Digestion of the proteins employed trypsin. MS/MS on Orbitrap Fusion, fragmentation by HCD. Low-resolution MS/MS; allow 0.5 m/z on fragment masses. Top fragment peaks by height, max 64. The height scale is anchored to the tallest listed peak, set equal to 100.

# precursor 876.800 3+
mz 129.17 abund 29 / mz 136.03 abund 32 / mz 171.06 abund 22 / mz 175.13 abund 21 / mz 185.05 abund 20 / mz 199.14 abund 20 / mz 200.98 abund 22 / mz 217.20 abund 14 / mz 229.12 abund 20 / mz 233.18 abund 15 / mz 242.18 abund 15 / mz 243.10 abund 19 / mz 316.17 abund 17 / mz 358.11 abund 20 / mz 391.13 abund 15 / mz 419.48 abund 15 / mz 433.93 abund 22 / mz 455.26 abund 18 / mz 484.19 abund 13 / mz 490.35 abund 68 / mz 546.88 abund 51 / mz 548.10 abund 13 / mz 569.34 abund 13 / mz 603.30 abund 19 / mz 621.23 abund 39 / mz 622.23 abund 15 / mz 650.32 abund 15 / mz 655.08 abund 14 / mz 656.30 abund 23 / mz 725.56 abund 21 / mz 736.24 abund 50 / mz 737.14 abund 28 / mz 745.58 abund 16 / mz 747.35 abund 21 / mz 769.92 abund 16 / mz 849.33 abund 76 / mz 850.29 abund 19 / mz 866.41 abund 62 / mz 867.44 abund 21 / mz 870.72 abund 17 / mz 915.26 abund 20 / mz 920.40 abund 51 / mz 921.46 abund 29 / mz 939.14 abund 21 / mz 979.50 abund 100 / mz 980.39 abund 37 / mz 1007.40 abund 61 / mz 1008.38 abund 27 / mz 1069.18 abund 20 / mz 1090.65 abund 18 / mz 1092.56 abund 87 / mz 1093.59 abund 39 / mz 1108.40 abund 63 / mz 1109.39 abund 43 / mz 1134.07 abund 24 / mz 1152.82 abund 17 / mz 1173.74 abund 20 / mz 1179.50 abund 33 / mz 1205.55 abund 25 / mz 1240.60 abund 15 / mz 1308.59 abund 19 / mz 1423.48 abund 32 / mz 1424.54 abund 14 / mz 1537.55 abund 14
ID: ALLRDSPILILDEATSALDTESER - almost certain, 99%
Molecular formula: C112H190N30O42
Calculated mass: 2627.3654 Da
Bonds covered: 17 of 23
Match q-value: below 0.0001
Observed mass: 2627.378 Da
Fragment assignments: 979.50 = b9+, 1092.56 = b10+, 849.33 = y7+, 490.35 = b9++, 1108.40 = y10+, 866.41 = b8+, 1007.40 = y9+, 546.88 = b10++, 920.40 = y8+, 736.24 = y6+, 1109.39 = y10+ 13C, 621.23 = y5+, 1093.59 = b10+ 13C, 980.39 = b9+ 13C, 1179.50 = y11+, 1423.48 = y13+, 921.46 = y8+ 13C, 737.14 = y6+ 13C, 1008.38 = y9+ 13C, 1205.55 = b11+, 656.30 = b6+, 433.93 = b8++, 175.13 = y1+, 725.56 = b13++, 867.44 = b8+ 13C, 185.05 = b2+, 850.29 = y7+ 13C, 603.30 = b11++ or y5-H2O+, 1308.59 = y12+, 870.72 = p-H2O+++, 622.23 = y5+ 13C, 391.13 = y3+, 1424.54 = y13+ 13C, 655.08 = y12++, 569.34 = b5+